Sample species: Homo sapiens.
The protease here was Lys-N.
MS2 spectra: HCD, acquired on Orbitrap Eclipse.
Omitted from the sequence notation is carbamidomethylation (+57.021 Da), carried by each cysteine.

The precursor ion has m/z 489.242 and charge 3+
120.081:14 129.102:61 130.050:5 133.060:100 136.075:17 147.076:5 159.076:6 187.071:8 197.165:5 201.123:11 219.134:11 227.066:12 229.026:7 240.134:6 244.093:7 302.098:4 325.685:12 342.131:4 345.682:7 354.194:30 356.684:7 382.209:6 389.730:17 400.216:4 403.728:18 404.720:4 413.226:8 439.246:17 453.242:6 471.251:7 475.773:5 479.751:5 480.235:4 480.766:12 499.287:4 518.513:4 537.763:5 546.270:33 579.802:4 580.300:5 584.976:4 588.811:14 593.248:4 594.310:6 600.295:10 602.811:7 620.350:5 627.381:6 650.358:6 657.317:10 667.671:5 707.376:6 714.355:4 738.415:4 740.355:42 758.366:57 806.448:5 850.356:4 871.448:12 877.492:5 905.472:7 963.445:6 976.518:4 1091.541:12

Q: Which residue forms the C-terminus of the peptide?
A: N (asparagine).

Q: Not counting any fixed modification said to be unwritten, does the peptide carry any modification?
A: Negative.

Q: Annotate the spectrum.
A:
  133.06 y1+ +N
  499.29 b4+
  627.38 b5+ +K
  905.47 b7+ +YD
  453.24 b7++
  976.52 b8+ +A
  1091.54 b9+ +D
  546.27 b9++
  602.81 b10++ +L
  244.09 y2-H2O+
  479.75 b8-H2O++
  537.76 b9-NH3++
  302.10 internal DAD
  136.08 imm Y

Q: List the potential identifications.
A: KIEQKYDADLEN [near certain]

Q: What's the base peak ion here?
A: m/z 133.060 represents y1+, namely the last residue (N), charge 1+.

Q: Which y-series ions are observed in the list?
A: y1.

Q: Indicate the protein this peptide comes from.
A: Transgelin-3 (TAGLN3, Q9UI15), residues 17 to 28.

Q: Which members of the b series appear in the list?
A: b4, b5, b7, b8, b9 and b10.